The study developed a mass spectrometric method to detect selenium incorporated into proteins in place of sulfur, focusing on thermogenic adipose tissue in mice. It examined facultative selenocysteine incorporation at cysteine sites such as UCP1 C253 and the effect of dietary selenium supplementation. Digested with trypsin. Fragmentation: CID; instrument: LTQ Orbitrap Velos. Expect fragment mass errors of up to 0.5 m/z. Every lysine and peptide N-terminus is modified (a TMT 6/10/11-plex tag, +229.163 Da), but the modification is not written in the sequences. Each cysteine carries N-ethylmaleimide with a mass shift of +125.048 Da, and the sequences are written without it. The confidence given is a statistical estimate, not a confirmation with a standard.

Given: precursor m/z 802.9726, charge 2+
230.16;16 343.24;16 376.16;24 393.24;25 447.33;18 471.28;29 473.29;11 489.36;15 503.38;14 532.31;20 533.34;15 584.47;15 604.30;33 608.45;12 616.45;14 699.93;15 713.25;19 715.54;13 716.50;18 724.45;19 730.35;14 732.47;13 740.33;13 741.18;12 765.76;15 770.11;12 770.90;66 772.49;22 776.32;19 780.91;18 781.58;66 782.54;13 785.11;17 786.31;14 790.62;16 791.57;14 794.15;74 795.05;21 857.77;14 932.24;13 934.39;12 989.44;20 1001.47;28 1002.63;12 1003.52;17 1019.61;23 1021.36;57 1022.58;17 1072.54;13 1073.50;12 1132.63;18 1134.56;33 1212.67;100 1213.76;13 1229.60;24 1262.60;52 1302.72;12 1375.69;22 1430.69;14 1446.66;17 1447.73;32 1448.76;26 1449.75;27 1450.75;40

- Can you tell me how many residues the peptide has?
  It has 12 residues.

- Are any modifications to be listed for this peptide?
  No modification to report.

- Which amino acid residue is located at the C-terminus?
  Arginine, written R.

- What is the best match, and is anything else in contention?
  IQLSQGYLGLQR
Assignment confidence: confident

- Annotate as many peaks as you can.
  y4 = 473.29, y8 = 934.39, y9 = 1021.36, y10 = 1134.56, y11 = 1262.60, b1 = 343.24, b2 = 471.28, b3 = 584.47, b7 = 1019.61, b8 = 1132.63, b10 = 1302.72, b11 = 1430.69, y9-H2O = 1003.52, b7-H2O = 1001.47, precursor-H2O(2+) = 794.15, b7-H2O+i = 1002.63

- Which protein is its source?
  2'-5'-oligoadenylate synthase-like protein 1 (Oasl1, Q8VI94), residues 379 to 390.

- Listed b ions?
  b1, b2, b3, b7, b8, b10 and b11.

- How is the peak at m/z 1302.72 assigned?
  Assignment for m/z 1302.72: b10, i.e. the first 10 residues (IQLSQGYLGL), charge 1+.

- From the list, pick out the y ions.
  y4, y8, y9, y10 and y11.